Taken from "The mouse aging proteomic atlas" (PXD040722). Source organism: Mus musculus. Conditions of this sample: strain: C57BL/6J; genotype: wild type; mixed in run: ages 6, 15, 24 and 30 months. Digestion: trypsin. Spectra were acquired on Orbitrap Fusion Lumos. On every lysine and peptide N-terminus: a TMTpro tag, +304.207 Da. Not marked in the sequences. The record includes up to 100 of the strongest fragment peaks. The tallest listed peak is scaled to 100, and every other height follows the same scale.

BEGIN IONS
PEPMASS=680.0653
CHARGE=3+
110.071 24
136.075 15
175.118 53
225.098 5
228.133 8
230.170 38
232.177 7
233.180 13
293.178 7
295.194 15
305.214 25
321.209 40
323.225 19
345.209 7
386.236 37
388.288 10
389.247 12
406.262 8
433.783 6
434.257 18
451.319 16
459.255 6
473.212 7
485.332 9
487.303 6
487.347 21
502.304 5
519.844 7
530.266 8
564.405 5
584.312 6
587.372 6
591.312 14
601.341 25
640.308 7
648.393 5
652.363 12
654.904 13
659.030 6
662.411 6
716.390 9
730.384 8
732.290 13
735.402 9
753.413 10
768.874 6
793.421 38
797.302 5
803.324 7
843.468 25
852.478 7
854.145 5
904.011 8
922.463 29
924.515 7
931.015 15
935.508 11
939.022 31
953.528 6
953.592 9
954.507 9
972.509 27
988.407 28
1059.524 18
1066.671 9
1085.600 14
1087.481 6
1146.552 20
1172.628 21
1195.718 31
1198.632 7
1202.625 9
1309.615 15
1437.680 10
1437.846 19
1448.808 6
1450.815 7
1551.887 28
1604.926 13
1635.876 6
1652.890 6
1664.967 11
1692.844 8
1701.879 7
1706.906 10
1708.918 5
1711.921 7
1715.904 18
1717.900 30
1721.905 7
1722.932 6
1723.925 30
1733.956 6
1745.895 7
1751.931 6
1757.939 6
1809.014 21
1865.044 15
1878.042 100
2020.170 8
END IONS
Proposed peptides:
1. EKSIEIENLQAR, 0.99
PTMs: only the fixed ones; Calculated mass: 2037.1715 Da; Intensity explained: 27%; Bond coverage: 10 of 11; From protein: Rab11 family-interacting protein 3 (Rab11fip3, Q8CHD8); Residues: 827-838; Protein's organism: Mus musculus; Measured neutral mass: 2037.174 Da
Fragment assignments: y1 (175.12) | y4 (487.30) | y5 (601.34) | y6 (730.38) | y7 (843.47) | y8 (972.51) | y9 (1085.60) | y10 (1172.63) | y11 (1604.93) | b1 (434.26) | b2^2 (433.78) | b3 (953.59) | b4 (1066.67) | b5 (1195.72) | b6^2 (654.90) | b7 (1437.85) | b8 (1551.89) | b9 (1664.97) | y5-NH3 (584.31) | y8-H2O (954.51) | a1 (406.26) | intact tag (305.21)